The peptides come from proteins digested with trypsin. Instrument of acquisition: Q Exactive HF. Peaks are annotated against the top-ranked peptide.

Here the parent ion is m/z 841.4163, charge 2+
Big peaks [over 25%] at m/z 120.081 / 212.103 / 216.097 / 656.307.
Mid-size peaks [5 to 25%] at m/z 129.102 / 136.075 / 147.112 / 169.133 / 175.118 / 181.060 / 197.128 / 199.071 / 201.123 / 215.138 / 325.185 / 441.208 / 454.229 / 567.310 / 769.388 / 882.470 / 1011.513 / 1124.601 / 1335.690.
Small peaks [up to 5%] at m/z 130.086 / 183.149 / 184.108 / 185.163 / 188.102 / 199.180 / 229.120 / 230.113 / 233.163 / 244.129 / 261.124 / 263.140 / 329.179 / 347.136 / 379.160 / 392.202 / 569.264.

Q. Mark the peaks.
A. y1-H2O (129.102), y1-NH3 (130.086), Y immonium (136.075), y1 (147.112), internal PN-CO (184.108), a2 (188.102), b2-NH3 (199.071), internal PN (212.103), b2 (216.097), internal PNI (325.185), b3 (347.136), internal PNIE (454.229), internal PNIEL (567.310), y5 (656.307), y6 (769.388), y7 (882.470), y8 (1011.513), y9 (1124.601), y11 (1335.690)

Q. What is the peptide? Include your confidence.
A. SQMPNIELIAQYM(ox)K
Estimated confidence: 99%

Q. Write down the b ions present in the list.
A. b2 and b3.

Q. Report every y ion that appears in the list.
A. y1, y5, y6, y7, y8, y9 and y11.